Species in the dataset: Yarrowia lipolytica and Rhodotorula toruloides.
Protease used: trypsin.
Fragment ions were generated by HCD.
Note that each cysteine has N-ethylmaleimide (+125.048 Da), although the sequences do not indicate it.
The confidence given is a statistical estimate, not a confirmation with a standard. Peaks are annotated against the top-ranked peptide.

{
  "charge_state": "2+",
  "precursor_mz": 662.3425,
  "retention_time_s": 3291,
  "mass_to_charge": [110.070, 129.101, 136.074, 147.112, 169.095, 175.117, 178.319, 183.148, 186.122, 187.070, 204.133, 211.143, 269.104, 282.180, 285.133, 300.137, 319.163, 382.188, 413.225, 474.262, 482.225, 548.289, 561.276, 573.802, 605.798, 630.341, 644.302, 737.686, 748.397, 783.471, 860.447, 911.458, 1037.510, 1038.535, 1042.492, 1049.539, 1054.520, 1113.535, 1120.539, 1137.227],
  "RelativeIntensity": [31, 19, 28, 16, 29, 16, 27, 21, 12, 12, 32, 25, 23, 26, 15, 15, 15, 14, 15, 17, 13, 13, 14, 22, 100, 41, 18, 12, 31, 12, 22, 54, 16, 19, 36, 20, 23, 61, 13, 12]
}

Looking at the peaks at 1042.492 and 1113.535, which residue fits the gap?
The spacing comes out at 71.043. That corresponds to alanine (A), residue mass 71.037.

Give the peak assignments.
y1 +K at 147.112; y2 +G at 204.133; y7 at 748.397; y8 +Y at 911.458; y9 +M at 1042.492; y10 +A at 1113.535; y11^2 +P at 605.798; b2 +LP at 211.143; b3 +A at 282.180; b10 at 1120.539; y1-H2O at 129.101; y2-H2O at 186.122; y10-CH4SO at 1049.539; y11-CH4SO^2 at 573.802; a2 at 183.148; precursor-CH4SO^2 at 630.341; int PA at 169.095; int PAM at 300.137; Y immonium at 136.074

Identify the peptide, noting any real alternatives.
LPAMYGQM[Oxidation]LVGK, 99%

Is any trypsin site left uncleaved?
No missed cleavages.

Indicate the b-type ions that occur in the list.
b2, b3 and b10.

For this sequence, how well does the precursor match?
Taking 662.3436 as the calculated m/z, the error equals -1.7 ppm.